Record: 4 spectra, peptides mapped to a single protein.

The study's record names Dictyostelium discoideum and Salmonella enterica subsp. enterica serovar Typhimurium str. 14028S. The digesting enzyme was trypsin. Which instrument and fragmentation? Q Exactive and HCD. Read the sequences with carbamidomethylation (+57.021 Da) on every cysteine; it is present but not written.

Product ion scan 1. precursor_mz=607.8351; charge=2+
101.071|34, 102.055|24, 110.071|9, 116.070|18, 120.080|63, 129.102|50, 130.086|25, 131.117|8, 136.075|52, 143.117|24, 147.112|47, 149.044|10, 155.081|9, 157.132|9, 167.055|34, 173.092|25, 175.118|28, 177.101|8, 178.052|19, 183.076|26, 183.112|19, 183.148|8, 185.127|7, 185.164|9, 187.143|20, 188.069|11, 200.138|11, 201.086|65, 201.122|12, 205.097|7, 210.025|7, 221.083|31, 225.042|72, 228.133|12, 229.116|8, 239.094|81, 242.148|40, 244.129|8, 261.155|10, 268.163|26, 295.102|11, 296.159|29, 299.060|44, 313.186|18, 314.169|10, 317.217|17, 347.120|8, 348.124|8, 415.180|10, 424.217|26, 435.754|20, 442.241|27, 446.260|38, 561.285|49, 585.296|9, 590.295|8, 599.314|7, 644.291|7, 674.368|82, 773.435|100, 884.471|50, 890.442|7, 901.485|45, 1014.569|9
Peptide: EAIQVIDEGIK - almost certain
Assignments: 147.112 (y1), 317.217 (y3), 446.260 (y4), 561.285 (y5), 674.368 (y6), 773.435 (y7), 901.485 (y8), 1014.569 (y9), 201.086 (b2), 314.169 (b3), 129.102 (y1-H2O), 130.086 (y1-NH3), 884.471 (y8-NH3), 442.241 (y8-H2O^2+), 183.076 (b2-H2O), 296.159 (b3-H2O), 424.217 (b4-H2O), 102.055 (a1), 173.092 (a2), 599.314 (prec-NH3^2+), 157.132 (int. AI-CO), 185.127 (int. AI), 200.138 (int. QV-CO), 201.122 (int. ID-CO), 228.133 (int. QV), 229.116 (int. ID), 242.148 (int. IQ), 313.186 (int. AIQ), 415.180 (int. IDEG), 101.071 (Imm-Q)

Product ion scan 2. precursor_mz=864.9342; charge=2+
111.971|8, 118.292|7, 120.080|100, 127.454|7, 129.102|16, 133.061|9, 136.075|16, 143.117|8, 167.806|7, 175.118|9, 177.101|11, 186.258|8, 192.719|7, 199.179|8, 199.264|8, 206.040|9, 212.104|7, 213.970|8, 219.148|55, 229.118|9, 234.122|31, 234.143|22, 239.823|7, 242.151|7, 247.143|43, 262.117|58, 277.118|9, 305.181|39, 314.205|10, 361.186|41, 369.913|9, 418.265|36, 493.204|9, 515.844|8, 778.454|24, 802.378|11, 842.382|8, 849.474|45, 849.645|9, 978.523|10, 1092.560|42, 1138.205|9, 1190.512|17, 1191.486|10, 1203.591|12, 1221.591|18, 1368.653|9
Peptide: VFNFENEAFNVLASK - almost certain
Assignments: 234.143 (y2), 305.181 (y3), 418.265 (y4), 778.454 (y7), 849.474 (y8), 978.523 (y9), 1092.560 (y10), 1221.591 (y11), 1368.653 (y12), 247.143 (b2), 361.186 (b3), 129.102 (y1-H2O), 1203.591 (y11-H2O), 219.148 (a2), 234.122 (int. FN-CO), 262.117 (int. FN), 277.118 (int. FE), 120.080 (Imm-F)

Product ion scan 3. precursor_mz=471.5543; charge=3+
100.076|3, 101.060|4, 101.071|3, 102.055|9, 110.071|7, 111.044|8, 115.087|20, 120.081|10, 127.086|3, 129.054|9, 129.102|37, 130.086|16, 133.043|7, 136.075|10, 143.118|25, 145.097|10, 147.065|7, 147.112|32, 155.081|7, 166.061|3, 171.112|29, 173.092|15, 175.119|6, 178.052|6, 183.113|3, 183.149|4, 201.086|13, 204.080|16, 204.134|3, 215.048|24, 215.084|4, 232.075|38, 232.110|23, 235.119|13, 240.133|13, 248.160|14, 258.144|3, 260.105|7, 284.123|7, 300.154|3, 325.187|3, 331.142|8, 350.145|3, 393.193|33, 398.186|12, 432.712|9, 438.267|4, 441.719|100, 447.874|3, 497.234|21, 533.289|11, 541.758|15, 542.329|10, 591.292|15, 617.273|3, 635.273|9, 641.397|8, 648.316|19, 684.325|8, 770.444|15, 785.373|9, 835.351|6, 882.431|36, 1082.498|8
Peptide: ACVAEPHDGEVTK - almost certain
Assignments: 147.112 (y1), 248.160 (y2), 533.289 (y5), 648.316 (y6), 785.373 (y7), 393.193 (y7^2+), 882.431 (y8), 441.719 (y8^2+), 1082.498 (y10), 541.758 (y10^2+), 591.292 (y11^2+), 447.874 (y12^3+), 232.075 (b2), 331.142 (b3), 129.102 (y1-H2O), 130.086 (y1-NH3), 258.144 (y5-H2O^2+), 432.712 (y8-H2O^2+), 497.234 (y9-H2O^2+), 204.080 (a2), 143.118 (int. VA-CO), 171.112 (int. VA), 173.092 (int. AE-CO), 201.086 (int. AE), 232.110 (int. CV-CO), 235.119 (int. PH), 260.105 (int. CV), 300.154 (int. VAE), 350.145 (int. PHD), 635.273 (int. PHDGEV), 102.055 (Imm-E), 110.071 (Imm-H), 133.043 (Imm-C(cam))

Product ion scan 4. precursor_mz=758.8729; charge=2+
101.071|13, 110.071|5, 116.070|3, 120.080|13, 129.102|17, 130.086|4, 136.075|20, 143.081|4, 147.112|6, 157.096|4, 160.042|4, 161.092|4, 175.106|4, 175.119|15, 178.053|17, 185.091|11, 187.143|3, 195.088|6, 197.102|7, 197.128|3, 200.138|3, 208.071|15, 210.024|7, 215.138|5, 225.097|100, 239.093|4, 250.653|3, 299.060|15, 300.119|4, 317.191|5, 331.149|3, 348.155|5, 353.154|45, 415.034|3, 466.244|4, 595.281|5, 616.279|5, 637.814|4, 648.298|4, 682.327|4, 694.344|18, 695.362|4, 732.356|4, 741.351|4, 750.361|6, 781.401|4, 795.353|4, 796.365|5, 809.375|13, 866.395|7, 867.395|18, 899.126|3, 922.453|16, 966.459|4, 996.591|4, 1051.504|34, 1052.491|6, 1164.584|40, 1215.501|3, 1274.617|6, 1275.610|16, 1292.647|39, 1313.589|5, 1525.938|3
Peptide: SHQIELDTFEAAR - almost certain
Assignments: 175.119 (y1), 317.191 (y3), 694.344 (y6), 809.375 (y7), 922.453 (y8), 1051.504 (y9), 1164.584 (y10), 1292.647 (y11), 225.097 (b2), 353.154 (b3), 466.244 (b4), 595.281 (b5), 1274.617 (y11-H2O), 1275.610 (y11-NH3), 637.814 (y11-H2O^2+), 197.102 (a2), 750.361 (prec-NH3^2+), 143.081 (int. AA), 348.155 (int. FEA), 101.071 (Imm-Q), 110.071 (Imm-H), 120.080 (Imm-F)

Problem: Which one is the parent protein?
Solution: AAA ATPase domain-containing protein (DD8-14, Q58A41, Dictyostelium discoideum).

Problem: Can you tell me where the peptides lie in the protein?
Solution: ACVAEPHDGEVTK (35-47), VFNFENEAFNVLASK (285-299), EAIQVIDEGIK (484-494), SHQIELDTFEAAR (584-596).

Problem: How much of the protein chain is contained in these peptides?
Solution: Covered residues: 52/663 (8%).